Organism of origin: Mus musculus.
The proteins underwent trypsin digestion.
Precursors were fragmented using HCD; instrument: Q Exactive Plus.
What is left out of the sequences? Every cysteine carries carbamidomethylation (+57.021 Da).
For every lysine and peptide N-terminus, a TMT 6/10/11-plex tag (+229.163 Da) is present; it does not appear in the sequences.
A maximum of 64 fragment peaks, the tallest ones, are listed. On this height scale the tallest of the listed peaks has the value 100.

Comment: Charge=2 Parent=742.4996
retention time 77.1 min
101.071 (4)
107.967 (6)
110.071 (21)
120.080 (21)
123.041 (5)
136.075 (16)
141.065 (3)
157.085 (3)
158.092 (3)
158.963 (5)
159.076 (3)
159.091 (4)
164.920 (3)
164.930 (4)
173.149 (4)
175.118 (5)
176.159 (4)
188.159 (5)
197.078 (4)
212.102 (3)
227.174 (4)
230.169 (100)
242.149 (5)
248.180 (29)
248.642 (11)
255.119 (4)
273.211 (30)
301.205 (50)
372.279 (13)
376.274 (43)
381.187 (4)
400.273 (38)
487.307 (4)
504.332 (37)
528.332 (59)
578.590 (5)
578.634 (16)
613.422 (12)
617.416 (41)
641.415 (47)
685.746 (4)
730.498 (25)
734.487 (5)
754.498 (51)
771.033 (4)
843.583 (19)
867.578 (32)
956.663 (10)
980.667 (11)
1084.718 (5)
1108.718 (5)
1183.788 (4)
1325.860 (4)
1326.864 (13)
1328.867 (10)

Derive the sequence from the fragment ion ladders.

Precursor m/z = 742.4996, charge = 2+, neutral mass = 1482.985 Da.

Start at 19.018 (water plus a proton) and follow the y series from the C-terminus:
y1 376.274: +357.256 = K(+229.16)
y2 504.332: +128.058 = Q
y3 617.416: +113.084 = L/I
y4 730.498: +113.082 = L/I
y5 843.583: +113.085 = L/I
y6 956.663: +113.080 = L/I
y7 1084.718: +128.055 = Q
y8 1183.788: +99.070 = V
Spacing between the final y ion and MH+: 300.20 = A with the terminal +229.16

b ladder (N-terminus first), start = proton (1.007):
b1 301.205: +300.198 = A with the terminal +229.16
b2 400.273: +99.068 = V
b3 528.332: +128.059 = Q
b4 641.415: +113.083 = L/I
b5 754.498: +113.083 = L/I
b6 867.578: +113.080 = L/I
b7 980.667: +113.089 = L/I
b8 1108.718: +128.051 = Q
MH+ minus water minus the last b ion: 357.26 = K(+229.16)

Peptide matched to the spectrum: AVQLLLLQK, computed mass 1482.990 Da. These steps cannot tell L from I.

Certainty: secure
Matched peaks: 101.071 (imm Q), 227.174 (int LL), 230.169 (whole tag), 242.149 (int QL), 273.211 (a1), 301.205 (b1), 372.279 (a2), 376.274 (y1), 400.273 (b2), 487.307 (y2-NH3), 504.332 (y2), 528.332 (b3), 613.422 (a4), 617.416 (y3), 641.415 (b4), 730.498 (y4), 754.498 (b5), 843.583 (y5), 867.578 (b6), 956.663 (y6), 980.667 (b7), 1084.718 (y7), 1108.718 (b8), 1183.788 (y8)